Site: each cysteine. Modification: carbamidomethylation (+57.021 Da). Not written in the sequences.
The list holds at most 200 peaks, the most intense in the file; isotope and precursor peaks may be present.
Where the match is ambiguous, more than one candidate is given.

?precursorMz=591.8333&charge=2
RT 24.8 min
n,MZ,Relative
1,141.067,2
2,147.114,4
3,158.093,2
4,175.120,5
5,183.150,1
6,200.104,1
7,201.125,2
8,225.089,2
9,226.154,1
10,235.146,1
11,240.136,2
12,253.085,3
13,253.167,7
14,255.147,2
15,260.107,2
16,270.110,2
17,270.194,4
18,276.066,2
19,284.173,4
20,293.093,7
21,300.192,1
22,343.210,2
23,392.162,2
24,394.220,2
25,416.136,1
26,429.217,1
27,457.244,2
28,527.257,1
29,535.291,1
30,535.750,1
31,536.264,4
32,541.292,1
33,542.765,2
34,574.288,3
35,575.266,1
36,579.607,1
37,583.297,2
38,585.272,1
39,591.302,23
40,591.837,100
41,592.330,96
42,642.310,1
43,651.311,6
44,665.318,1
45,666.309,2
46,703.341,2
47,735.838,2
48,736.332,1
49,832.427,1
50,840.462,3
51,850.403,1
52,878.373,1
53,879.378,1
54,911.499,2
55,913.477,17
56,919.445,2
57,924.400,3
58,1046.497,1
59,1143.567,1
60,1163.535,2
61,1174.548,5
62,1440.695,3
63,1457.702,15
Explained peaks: 175.120 is y1, 343.210 is y3, 703.341 is y7, 913.477 is y9, 457.244 is y9++, 535.291 is y10++, 270.194 is b2, 840.462 is b8, 911.499 is b9, 158.093 is y1-NH3, 255.147 is y2-NH3, 253.167 is b2-NH3, 591.837 is prec++
Plausible peptides:
* LRPLSGSEAPR (99%)
PTMs: none | Monoisotopic mass: 1181.6517 Da | Bonds covered: 6 of 10 | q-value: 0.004

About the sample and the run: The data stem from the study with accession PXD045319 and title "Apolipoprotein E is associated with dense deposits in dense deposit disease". The sample originates from Homo sapiens. Conditions of this sample: material: laser-microdissected glomeruli (FFPE kidney biopsy); clinical group: dense deposit disease. The peptides come from proteins digested with trypsin.